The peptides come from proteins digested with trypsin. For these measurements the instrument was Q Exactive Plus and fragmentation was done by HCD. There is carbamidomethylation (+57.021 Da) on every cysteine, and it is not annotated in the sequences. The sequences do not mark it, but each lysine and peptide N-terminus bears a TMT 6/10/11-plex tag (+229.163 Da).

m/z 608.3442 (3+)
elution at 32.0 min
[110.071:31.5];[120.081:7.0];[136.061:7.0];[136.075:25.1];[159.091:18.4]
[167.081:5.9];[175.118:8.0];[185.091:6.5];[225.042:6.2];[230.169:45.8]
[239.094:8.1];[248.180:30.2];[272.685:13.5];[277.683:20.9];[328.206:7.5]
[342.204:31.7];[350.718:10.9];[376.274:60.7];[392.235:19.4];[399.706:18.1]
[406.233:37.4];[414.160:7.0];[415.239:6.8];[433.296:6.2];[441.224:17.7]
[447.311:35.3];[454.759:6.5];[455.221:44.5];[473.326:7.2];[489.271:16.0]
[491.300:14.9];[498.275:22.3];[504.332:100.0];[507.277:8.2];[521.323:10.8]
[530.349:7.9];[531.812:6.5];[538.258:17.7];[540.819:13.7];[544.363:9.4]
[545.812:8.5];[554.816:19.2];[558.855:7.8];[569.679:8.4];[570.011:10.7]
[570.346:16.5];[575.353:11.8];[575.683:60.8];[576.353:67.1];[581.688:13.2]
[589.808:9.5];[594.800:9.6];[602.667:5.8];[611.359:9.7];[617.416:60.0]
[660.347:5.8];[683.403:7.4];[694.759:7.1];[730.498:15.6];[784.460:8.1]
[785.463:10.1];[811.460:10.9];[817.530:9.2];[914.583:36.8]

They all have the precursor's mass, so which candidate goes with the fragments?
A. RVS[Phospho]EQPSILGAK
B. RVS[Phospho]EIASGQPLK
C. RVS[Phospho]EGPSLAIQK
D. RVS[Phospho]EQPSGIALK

Candidate A: RVS[Phospho]EQPSILGAK. In terms of matched b and y ions, the counts are 9 for A, 1 for B, 4 for C and 5 for D.

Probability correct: 99%
Labelled peaks:
167.081 internal-PS-H2O
185.091 internal-PS
230.169 intact tag
277.683 b3-H3PO4^2+
342.204 b4-H3PO4^2+
376.274 y1
406.233 b5-H3PO4^2+
447.311 y2
454.759 b6-H3PO4^2+
455.221 b5^2+
498.275 b7-H3PO4^2+
504.332 y3
538.258 b7-H2O^2+
554.816 b8-H3PO4^2+
575.683 precursor-H3PO4^3+
594.800 b8-H2O^2+
602.667 precursor-NH3^3+
611.359 b9-H3PO4^2+
617.416 y4
660.347 b9^2+
683.403 b4-H3PO4
730.498 y5
811.460 b5-H3PO4
817.530 y6
914.583 y7